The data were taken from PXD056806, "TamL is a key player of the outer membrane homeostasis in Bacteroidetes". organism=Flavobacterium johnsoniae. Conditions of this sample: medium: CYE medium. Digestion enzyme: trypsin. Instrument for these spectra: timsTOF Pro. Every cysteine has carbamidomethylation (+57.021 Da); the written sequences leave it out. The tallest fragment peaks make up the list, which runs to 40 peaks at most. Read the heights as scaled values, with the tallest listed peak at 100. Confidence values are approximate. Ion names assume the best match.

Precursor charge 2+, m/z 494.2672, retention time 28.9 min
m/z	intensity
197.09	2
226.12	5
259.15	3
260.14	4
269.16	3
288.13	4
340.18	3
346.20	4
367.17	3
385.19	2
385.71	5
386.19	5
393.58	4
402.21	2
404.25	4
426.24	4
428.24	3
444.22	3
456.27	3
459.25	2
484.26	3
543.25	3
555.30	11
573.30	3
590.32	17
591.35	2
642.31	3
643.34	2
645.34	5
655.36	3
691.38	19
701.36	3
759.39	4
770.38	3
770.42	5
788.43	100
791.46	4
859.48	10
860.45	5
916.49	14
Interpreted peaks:
y4: 404.25
y5: 590.32
y6: 691.38
y6++: 346.20
y7: 788.43
y8: 859.48
y9: 916.49
y5-NH3: 573.30
y7-H2O: 770.42
y7-H2O++: 385.71
int. GAP: 226.12
int. TW-CO: 260.14
int. TW: 288.13
int. PTW: 385.19
int. WVAS: 444.22
int. PTWVA: 555.30
Sequences that fit:
* AGAPTWVASK - confident, 99%
Modified residues: none | Matched intensity: 72% | Cleavages seen: 6 of 9 | Protein match: Iron complex outermembrane recepter protein (SAMN05444388_103414, A0A1M5LCE9) | Taxon: Flavobacterium johnsoniae | Stretches of unproven order: V7-K10